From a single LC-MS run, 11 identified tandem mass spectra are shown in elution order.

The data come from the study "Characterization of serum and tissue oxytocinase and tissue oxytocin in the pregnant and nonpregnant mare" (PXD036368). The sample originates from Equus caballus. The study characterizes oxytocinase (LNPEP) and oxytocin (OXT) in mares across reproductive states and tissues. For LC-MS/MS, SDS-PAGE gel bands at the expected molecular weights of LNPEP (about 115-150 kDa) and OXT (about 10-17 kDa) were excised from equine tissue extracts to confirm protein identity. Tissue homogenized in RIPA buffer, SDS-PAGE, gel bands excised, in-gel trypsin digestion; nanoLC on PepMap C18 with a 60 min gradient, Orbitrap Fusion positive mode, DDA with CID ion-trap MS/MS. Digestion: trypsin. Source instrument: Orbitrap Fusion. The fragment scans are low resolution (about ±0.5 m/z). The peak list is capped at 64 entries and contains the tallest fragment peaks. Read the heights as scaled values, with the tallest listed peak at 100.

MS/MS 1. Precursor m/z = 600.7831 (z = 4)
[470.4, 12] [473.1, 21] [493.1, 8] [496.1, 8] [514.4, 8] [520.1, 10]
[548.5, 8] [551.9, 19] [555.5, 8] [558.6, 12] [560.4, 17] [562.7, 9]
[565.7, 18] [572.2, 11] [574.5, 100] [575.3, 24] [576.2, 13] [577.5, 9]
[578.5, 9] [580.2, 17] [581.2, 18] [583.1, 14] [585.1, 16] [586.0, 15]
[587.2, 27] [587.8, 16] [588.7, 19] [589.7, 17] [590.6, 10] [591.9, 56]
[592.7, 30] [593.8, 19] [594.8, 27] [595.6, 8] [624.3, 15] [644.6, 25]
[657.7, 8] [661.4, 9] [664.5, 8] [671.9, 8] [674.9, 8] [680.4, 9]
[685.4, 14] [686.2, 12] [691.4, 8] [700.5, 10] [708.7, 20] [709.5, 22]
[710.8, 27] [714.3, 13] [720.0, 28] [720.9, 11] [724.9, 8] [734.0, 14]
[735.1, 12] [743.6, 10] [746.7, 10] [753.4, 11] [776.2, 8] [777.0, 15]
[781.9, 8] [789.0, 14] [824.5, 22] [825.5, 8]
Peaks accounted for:
* 493.1 = y8^2
* 624.3 = y5
* 753.4 = y6
* 789.0 = b13^2
* 824.5 = y7 or b14^2
Sequences that fit:
#1 RRVDAVNQYANEC[+57.0215]AEENHPK, probability 90%
Bond coverage: 4 of 19; From protein: Spectrin alpha, erythrocytic 1 (SPTA1, F6ZK25); Precursor neutral mass: 2399.103 Da; Order not shown by the fragments: R1-E12, E16-K20

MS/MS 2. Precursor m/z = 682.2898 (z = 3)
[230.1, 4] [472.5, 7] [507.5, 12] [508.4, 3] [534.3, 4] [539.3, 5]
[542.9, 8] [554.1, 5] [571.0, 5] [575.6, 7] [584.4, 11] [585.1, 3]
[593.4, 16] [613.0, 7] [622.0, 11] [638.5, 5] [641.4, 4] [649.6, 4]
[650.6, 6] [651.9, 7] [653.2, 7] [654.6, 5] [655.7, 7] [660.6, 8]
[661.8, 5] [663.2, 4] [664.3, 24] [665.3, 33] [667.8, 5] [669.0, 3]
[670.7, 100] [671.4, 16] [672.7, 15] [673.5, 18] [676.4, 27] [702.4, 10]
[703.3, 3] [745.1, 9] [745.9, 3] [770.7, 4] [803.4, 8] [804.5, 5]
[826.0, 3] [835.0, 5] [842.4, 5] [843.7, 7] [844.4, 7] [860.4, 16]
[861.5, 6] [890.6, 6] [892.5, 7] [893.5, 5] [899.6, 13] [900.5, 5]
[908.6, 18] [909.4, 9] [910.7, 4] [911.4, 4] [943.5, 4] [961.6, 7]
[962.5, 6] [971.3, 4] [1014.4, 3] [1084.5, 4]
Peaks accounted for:
* 230.1 = b2
* 507.5 = b8^2
* 539.3 = y4
* 542.9 = b9^2
* 584.4 = b10-H2O^2
* 593.4 = b10^2
* 622.0 = b11^2 or y11-H2O^2
* 676.4 = precursor-H2O^3
* 702.4 = y5
* 703.3 = y5 isotope
* 745.1 = b13-H2O^2
* 803.4 = y6
* 842.4 = y7-H2O
* 860.4 = y7
* 861.5 = y7 isotope
* 899.6 = y15-H2O^2
* 908.6 = y15^2
* 961.6 = y8
* 1084.5 = b9
Sequences that fit:
#1 NDEEC[+57.0215]HLDATGTYTQYK, probability 99%
Bond coverage: 7 of 16; From protein: Integrin beta (ITGB4, A0A9L0RKR0); Precursor neutral mass: 2043.848 Da; Order not shown by the fragments: N1-D2, E3-D8, T14-K17

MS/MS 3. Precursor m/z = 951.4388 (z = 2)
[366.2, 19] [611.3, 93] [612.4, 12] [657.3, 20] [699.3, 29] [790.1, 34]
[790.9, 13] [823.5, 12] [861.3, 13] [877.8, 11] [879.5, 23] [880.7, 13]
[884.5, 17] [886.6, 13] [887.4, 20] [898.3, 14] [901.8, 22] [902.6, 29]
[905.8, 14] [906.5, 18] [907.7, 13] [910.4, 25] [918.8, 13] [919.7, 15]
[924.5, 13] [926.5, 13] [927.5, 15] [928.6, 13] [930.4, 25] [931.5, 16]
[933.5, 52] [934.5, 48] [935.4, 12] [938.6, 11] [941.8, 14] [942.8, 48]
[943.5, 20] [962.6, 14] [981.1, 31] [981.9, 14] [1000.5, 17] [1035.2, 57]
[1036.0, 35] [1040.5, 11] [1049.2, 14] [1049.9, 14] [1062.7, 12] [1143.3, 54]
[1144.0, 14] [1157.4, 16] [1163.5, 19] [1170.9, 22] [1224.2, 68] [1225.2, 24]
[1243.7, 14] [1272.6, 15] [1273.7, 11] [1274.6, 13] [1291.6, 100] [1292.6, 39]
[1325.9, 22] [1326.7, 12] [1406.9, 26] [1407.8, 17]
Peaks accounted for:
* 366.2 = b3-H2O
* 611.3 = y4
* 612.4 = y4 isotope
* 884.5 = b7-H2O
* 902.6 = b7
* 942.8 = precursor-H2O^2
* 1000.5 = y7
* 1062.7 = b8
* 1163.5 = y8
* 1274.6 = b10-NH3
* 1291.6 = b10
* 1292.6 = b10 isotope
Sequences that fit:
#1 IRNNQLYC[+57.0215]NDC[+57.0215]YLR, probability 90%
Bond coverage: 4 of 13; From protein: LIM domain 7 (LMO7, A0A3Q2H949); Precursor neutral mass: 1900.863 Da; Order not shown by the fragments: I1-L6, N9-D10, C11-R14

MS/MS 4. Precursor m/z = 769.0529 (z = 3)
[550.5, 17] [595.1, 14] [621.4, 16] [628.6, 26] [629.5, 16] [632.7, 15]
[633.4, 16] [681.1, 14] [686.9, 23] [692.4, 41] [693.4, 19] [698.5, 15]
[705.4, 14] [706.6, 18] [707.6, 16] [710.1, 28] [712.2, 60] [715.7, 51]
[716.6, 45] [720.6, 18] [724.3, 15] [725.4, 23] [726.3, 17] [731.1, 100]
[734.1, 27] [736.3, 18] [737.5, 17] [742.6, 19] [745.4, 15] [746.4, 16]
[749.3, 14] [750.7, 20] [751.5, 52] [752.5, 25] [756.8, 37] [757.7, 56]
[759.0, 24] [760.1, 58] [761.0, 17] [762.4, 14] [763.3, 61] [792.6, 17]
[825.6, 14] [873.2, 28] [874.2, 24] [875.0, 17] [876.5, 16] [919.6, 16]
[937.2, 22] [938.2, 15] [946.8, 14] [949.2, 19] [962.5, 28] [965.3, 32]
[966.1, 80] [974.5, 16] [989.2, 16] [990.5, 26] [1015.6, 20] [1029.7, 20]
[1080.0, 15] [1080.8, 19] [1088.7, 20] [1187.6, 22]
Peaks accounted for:
* 621.4 = y5
* 692.4 = y6
* 693.4 = y6 isotope
* 715.7 = b12^2
* 731.1 = y19^3
* 876.5 = y8
* 974.5 = b8
* 989.2 = y17^2
* 990.5 = y9
* 1015.6 = b18^2
* 1080.0 = b19^2
* 1187.6 = b10
Sequences that fit:
#1 DNVNDRFLNVQNLAAAHHEK, probability 99%
Bond coverage: 10 of 19; From protein: Spectrin alpha, erythrocytic 1 (SPTA1, F6ZK25); Precursor neutral mass: 2304.137 Da; Order not shown by the fragments: N2-V3, N4-L8, N9-V10, L13-A14, A16-H18

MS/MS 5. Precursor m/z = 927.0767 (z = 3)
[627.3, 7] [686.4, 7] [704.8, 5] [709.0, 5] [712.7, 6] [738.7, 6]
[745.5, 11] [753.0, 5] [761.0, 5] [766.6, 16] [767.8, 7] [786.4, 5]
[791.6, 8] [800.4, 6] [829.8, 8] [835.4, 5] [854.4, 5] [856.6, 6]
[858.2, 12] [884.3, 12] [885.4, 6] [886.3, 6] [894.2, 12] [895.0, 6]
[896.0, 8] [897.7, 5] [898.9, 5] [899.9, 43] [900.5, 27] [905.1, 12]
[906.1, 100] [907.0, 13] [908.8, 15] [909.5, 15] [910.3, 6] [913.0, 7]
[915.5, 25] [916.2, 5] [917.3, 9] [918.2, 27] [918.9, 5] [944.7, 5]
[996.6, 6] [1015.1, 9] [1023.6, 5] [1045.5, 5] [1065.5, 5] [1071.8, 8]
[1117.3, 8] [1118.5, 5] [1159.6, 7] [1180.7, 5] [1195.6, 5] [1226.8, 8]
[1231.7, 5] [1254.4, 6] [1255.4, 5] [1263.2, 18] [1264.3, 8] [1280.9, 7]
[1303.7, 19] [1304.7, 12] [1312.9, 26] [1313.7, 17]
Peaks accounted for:
* 627.3 = y5
* 686.4 = y12^2
* 704.8 = b12^2
* 745.5 = b13-H2O^2
* 800.4 = y14^2
* 858.2 = y15^2
* 884.3 = y23^3
* 915.5 = y16^2
* 1015.1 = y18^2
* 1045.5 = y9
* 1065.5 = b9
* 1159.6 = y10
* 1263.2 = b22^2
* 1303.7 = b23-H2O^2
* 1312.9 = b23^2
Sequences that fit:
#1 EM[+15.9949]NSC[+57.0215]LKADDLDVLNSSEDRSEVH, probability 90%
Bond coverage: 11 of 23; From protein: Scavenger receptor cysteine-rich type 1 protein M130 (CD163, A0A9L0SDX4); Precursor neutral mass: 2778.208 Da; Order not shown by the fragments: M2-L6, K7-A8, L11-D12, V13-L14, S16-D19, R20-E22

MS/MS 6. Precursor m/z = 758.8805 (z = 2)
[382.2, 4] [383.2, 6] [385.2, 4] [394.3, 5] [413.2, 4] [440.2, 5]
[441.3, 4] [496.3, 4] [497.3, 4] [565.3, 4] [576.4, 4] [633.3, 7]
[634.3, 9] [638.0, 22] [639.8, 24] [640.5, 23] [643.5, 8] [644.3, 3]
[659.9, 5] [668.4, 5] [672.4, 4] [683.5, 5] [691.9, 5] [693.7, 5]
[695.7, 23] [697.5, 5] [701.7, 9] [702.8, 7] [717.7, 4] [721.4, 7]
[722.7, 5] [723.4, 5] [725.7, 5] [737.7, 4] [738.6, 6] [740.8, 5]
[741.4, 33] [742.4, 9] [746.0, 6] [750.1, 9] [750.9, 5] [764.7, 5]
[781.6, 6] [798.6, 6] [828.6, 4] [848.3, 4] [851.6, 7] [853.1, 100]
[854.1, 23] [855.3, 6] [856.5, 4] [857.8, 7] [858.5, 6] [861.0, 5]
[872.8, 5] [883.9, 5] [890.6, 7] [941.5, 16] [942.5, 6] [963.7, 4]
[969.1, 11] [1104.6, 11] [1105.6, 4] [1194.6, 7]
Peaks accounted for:
* 385.2 = a4
* 413.2 = b4
* 496.3 = y4
* 576.4 = b5
* 638.0 = y11^2
* 750.1 = precursor-H2O^2
* 941.5 = y8
* 942.5 = y8 isotope
* 1104.6 = y9
* 1105.6 = y9 isotope
Sequences that fit:
#1 LEGLYSGWDALHR, probability 90%
Bond coverage: 4 of 12; From protein: Spectrin beta chain (SPTB, A0A3Q2HTV6); Precursor neutral mass: 1515.746 Da; Order not shown by the fragments: L1-E2, G3-L4, S6-D9, A10-R13

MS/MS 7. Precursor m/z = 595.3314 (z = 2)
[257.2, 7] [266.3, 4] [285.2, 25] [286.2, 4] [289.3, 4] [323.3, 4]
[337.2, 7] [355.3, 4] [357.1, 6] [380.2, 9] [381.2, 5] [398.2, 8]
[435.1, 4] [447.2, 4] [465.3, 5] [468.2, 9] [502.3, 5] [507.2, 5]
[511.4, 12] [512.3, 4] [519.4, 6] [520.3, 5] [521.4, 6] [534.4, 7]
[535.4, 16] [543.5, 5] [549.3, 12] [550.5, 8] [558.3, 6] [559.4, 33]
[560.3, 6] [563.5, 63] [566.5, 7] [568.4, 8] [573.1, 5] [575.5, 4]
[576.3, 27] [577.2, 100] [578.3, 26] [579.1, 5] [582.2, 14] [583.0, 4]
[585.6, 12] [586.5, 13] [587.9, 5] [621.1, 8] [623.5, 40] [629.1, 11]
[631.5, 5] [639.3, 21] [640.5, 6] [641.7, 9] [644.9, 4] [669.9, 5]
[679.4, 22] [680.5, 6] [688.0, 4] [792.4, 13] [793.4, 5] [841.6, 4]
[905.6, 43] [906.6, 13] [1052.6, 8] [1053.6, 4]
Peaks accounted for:
* 257.2 = a2
* 285.2 = b2
* 380.2 = b3-H2O
* 398.2 = b3
* 511.4 = b4
* 512.3 = b4 isotope
* 586.5 = precursor-H2O^2
* 679.4 = y5
* 680.5 = y5 isotope
* 792.4 = y6
* 793.4 = y6 isotope
* 905.6 = y7
* 906.6 = y7 isotope
* 1052.6 = y8
* 1053.6 = y8 isotope
Sequences that fit:
#1 HFLLPM[+15.9949]IFR, probability 99%
Bond coverage: 4 of 8; From protein: Anion exchange protein (SLC4A1, Q2Z1P9); Precursor neutral mass: 1188.648 Da; Order not shown by the fragments: P5-R9

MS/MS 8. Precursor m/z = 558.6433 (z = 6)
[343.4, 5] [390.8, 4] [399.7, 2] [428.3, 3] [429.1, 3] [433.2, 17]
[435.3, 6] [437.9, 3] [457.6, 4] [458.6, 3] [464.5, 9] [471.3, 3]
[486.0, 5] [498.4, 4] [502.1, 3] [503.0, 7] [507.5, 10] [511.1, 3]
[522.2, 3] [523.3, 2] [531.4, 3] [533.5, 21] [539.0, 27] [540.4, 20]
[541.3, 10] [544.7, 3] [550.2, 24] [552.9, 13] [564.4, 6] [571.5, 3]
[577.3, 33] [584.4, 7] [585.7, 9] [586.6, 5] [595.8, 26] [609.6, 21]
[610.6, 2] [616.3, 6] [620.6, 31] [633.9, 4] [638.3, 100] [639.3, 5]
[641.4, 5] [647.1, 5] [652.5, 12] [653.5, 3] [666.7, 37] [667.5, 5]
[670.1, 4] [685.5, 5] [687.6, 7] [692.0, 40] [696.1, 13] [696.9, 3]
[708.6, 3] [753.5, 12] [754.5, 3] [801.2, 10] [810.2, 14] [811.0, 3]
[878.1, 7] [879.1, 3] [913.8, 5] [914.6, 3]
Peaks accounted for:
* 471.3 = b5
* 539.0 = y9^2
* 540.4 = b16^3
* 577.3 = y16^3
* 584.4 = b6
* 638.3 = b13^2
* 652.5 = y11^2
* 685.5 = b7
* 696.1 = b14^2 or y12^2
* 753.5 = b15^2
* 801.2 = b16-H2O^2
* 810.2 = b16^2
Sequences that fit:
#1 KVGDALTLAVGHLDDLPGALSNLSDLHAHKLR, probability 90%
Bond coverage: 8 of 31; Precursor neutral mass: 3345.816 Da; Order not shown by the fragments: K1-A5, L8-L13, P17-S21, N22-L23, S24-R32

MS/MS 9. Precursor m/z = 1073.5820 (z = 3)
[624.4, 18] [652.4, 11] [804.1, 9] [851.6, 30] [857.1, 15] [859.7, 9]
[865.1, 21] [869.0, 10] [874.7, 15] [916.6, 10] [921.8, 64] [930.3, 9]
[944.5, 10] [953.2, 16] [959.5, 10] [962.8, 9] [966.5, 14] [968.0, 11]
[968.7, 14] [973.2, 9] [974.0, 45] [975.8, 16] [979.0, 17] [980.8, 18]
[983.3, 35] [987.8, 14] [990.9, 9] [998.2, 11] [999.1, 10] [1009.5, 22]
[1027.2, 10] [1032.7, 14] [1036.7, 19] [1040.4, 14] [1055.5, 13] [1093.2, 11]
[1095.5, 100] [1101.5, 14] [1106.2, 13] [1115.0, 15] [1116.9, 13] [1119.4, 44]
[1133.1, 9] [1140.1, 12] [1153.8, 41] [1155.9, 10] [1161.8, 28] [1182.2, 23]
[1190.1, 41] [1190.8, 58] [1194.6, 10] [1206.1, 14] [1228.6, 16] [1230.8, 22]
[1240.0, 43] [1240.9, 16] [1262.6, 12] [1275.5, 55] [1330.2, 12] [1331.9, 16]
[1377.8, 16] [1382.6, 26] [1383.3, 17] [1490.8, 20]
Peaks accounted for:
* 624.4 = y5
* 652.4 = b7-H2O or y11^2
* 865.1 = y16^2
* 874.7 = y7
* 921.8 = y17^2
* 979.0 = y18^2
* 983.3 = y28^3
* 1036.7 = y19^2
* 1093.2 = y20^2
* 1161.8 = y21^2
* 1190.1 = y22^2
* 1240.0 = y23^2
* 1262.6 = b13
* 1275.5 = y24^2
* 1331.9 = y25^2
* 1377.8 = b14
* 1382.6 = y26^2
* 1490.8 = b15
Sequences that fit:
#1 VGDALTLAVGHLDDLPGALSNLSDLHAHKLR, probability 90%
Bond coverage: 14 of 30; Precursor neutral mass: 3217.724 Da; Order not shown by the fragments: V1-D3, A4-L5, P16-D24, L25-H26, A27-R31

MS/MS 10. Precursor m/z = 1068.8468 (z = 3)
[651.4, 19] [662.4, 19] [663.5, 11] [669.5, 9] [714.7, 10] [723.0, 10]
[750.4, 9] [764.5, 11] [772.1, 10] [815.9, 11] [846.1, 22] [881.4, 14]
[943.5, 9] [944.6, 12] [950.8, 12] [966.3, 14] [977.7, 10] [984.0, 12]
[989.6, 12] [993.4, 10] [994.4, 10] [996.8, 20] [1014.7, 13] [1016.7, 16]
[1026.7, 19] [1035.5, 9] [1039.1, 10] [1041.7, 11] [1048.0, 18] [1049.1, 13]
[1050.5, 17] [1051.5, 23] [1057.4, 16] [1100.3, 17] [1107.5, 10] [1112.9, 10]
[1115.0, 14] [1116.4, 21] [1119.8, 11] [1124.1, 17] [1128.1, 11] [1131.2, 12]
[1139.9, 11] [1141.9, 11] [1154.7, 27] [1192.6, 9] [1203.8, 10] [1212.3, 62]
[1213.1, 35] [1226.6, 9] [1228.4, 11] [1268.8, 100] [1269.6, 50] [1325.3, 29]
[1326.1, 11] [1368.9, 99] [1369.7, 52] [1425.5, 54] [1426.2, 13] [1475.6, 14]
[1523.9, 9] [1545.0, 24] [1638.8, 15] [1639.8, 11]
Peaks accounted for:
* 651.4 = b8-H2O
* 669.5 = b8
* 750.4 = y7
* 881.4 = b17^2
* 1016.7 = y17^2
* 1026.7 = b11
* 1039.1 = b19^2
* 1107.5 = b20^2
* 1154.7 = y19^2
* 1212.3 = y20^2
* 1228.4 = b22^2
* 1268.8 = y21^2
* 1325.3 = y22^2
* 1368.9 = y23^2
* 1425.5 = y24^2
Sequences that fit:
#1 AGGAVLSILDEM[+15.9949]ENVFVWEHLQSSEGQSR, probability 90%
Bond coverage: 12 of 28; From protein: C-type mannose receptor 2 (MRC2, F6SEM5); Precursor neutral mass: 3203.519 Da; Order not shown by the fragments: A1-V5, E13-V17, W18-E19, L21-Q22, S23-R29

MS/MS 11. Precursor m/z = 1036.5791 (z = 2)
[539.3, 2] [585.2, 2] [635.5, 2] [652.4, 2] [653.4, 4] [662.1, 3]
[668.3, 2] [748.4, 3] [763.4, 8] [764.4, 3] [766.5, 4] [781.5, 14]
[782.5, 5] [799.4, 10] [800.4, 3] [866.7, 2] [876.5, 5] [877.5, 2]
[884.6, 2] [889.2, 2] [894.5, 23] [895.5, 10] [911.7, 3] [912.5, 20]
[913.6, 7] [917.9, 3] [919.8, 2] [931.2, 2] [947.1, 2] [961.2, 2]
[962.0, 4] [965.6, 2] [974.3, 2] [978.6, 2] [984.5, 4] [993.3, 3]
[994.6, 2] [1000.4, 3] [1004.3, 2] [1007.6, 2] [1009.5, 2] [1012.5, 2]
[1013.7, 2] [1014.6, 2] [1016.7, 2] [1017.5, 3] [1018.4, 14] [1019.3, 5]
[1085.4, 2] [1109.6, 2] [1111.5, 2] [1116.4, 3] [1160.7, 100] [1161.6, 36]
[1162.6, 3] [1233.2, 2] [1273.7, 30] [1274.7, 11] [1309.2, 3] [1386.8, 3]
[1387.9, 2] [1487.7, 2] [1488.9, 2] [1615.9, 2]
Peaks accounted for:
* 668.3 = b6-H2O
* 764.4 = y6
* 781.5 = b7-H2O
* 799.4 = b7
* 800.4 = b7 isotope
* 894.5 = b8-H2O
* 912.5 = b8
* 913.6 = b8 isotope
* 1009.5 = b9
* 1160.7 = y10
* 1161.6 = y10 isotope
* 1273.7 = y11
* 1274.7 = y11 isotope
* 1386.8 = y12
* 1387.9 = y12 isotope
* 1487.7 = y13
* 1488.9 = y13 isotope
Sequences that fit:
#1 EITIQTILPPSDVYELLK, probability 90%
Bond coverage: 6 of 17; Precursor neutral mass: 2071.144 Da; Order not shown by the fragments: E1-Q5, P10-D12, V13-K18